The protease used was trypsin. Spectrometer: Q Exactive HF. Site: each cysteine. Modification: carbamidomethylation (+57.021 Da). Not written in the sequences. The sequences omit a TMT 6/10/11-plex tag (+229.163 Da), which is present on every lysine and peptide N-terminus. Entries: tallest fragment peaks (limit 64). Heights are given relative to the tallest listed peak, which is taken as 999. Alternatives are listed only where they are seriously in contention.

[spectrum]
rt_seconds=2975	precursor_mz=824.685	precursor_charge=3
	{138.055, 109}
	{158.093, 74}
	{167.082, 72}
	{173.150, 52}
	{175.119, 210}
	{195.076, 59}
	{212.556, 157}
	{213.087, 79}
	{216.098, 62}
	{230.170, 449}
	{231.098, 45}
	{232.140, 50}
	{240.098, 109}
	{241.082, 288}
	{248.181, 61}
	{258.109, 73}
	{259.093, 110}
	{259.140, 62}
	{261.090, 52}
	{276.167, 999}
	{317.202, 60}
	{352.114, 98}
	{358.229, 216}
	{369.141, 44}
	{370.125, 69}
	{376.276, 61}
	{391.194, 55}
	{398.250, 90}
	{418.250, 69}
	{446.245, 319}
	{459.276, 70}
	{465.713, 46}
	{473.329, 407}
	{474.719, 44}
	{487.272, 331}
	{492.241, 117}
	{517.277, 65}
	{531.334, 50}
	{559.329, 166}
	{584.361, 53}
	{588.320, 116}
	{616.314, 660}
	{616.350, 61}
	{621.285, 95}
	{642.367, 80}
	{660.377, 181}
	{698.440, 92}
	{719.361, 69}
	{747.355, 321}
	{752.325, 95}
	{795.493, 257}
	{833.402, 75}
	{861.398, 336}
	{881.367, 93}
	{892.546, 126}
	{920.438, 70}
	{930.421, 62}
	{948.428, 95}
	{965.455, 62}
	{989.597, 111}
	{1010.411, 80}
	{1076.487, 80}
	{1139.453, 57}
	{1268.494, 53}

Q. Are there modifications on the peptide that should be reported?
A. Modifications to report: none.

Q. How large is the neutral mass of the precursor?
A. Neutral mass = 3 × (m/z − 1.00728) = 2471.033 Da.

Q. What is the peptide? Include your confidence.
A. QEEMNSQQEEEEMETDTR
Confidence in the match: 99%

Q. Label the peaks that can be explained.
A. {"158.093": "y1-17", "175.119": "y1", "213.087": "internal ET-18", "216.098": "internal SQ", "230.170": "whole tag", "231.098": "internal ET", "240.098": "internal QE-18", "241.082": "internal EE-18", "258.109": "internal QE", "259.093": "internal EE", "259.140": "y2-17", "261.090": "internal EM", "276.167": "y2", "358.229": "b1", "391.194": "y3", "459.276": "a2", "487.272": "b2", "492.241": "y4", "588.320": "a3", "616.314": "b3", "621.285": "y5", "719.361": "a4", "747.355": "b4", "752.325": "y6", "833.402": "a5", "861.398": "b5", "881.367": "y7", "920.438": "a6", "930.421": "b6-18", "948.428": "b6", "1010.411": "y8", "1076.487": "b7", "1139.453": "y9", "1268.494": "y10"}

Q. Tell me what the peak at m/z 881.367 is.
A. m/z 881.367 is labelled y7, which refers to the last 7 residues (EMETDTR), charge 1+.